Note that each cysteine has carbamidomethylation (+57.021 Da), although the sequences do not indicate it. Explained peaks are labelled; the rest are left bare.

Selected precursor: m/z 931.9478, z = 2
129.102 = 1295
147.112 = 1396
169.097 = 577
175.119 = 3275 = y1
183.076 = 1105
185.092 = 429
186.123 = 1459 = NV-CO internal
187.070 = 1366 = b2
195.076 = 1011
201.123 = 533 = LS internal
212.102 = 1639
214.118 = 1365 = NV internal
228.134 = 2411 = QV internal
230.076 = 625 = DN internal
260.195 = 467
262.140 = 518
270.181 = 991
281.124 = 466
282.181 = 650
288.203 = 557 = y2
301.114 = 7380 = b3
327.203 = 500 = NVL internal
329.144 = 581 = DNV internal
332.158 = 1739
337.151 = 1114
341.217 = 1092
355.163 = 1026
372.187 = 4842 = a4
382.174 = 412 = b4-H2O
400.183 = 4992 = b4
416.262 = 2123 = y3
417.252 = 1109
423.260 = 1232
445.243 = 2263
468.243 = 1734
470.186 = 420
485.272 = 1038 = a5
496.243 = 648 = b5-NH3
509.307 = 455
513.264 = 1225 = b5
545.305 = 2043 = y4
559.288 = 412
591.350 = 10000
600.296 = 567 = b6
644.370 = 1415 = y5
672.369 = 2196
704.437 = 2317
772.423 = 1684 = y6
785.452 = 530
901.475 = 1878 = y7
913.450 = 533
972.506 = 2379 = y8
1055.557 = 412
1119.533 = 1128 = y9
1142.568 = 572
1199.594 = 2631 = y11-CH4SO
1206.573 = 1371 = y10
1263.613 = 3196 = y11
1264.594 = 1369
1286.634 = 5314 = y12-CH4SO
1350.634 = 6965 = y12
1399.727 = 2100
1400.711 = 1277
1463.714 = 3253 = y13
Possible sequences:
- ADNVLSGSM(ox)AEQVEQIR [99%]
Mass error: -1.6 ppm
Explained intensity: 61%
Bond coverage: 15 of 16
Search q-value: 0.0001
Source protein: inositol-3-phosphate synthase (ISYNA1, A0A674GQI4)
Position in protein: 189-205
Species: Taeniopygia guttata
Neutral mass: 1861.881 Da

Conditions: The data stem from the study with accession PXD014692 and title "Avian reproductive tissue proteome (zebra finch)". Sample from Taeniopygia guttata. Sample conditions: run type: fraction series; extract: RIPA buffer protein extract, SDS-PAGE in-gel tryptic digest. Peptides were produced with trypsin as the protease. Peptides were fragmented with HCD and the spectra were recorded on Q Exactive.